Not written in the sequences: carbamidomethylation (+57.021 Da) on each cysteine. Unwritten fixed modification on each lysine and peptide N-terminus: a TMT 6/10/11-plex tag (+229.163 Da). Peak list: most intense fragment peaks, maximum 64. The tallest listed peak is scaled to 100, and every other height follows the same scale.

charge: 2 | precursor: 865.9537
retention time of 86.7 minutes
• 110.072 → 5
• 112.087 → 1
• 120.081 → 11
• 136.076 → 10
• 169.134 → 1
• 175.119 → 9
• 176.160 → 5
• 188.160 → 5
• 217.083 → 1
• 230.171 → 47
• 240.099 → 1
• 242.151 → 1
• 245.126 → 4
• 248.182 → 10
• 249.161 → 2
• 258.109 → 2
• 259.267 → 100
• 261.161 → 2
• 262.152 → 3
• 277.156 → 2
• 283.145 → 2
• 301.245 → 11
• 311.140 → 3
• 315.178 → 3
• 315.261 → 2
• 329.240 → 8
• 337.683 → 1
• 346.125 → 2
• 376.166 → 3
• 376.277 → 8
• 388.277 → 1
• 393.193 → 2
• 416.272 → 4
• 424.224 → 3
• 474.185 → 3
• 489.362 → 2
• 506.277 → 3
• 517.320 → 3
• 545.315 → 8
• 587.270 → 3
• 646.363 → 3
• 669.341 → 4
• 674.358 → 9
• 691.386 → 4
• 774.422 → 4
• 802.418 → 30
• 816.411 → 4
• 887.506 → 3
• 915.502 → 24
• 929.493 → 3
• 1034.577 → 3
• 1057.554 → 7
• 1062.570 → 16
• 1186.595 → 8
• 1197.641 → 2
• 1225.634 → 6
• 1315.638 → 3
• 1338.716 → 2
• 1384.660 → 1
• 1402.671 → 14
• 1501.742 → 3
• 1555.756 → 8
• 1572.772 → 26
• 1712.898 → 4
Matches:
  VSEEQLFYLMSR, probability 99%
Mods: only the fixed ones
Mass error: +1.0 ppm
Matched intensity: 61%
Backbone bonds with an ion: 11 of 11
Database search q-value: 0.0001
Taxon: Bacillus subtilis
Order taken from the database: none
Explained peaks: 112.087 imm(R-NH3) | 120.081 imm(F) | 136.076 imm(Y) | 175.119 y1 | 217.083 internal SE | 230.171 intact tag | 240.099 internal EQ-H2O | 242.151 internal QL | 245.126 y2-NH3 | 249.161 internal YL-CO | 258.109 internal EQ | 261.161 internal LF | 262.152 y2 | 277.156 internal YL | 283.145 internal FY-CO | 301.245 a1 | 311.140 internal FY | 329.240 b1 | 346.125 internal SEE | 376.166 y3-NH3 | 388.277 a2 | 393.193 y3 | 416.272 b2 | 424.224 internal LFY | 474.185 internal SEEQ | 506.277 y4 | 517.320 a3 | 545.315 b3 | 646.363 a4 | 669.341 y5 | 674.358 b4 | 774.422 a5 | 802.418 b5 | 816.411 y6 | 887.506 a6 | 915.502 b6 | 929.493 y7 | 1034.577 a7 | 1057.554 y8 | 1062.570 b7 | 1186.595 y9 | 1197.641 a8 | 1225.634 b8 | 1315.638 y10 | 1338.716 b9 | 1384.660 y11-H2O | 1402.671 y11

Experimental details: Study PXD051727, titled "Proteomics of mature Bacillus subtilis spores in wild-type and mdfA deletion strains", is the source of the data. Species of origin: Bacillus subtilis PY79. Sample details: strain: PY79; material: mature spores; extract: high pH reversed-phase peptide fraction; fraction: 5. enzyme=trypsin. Instrument of acquisition: Orbitrap Fusion.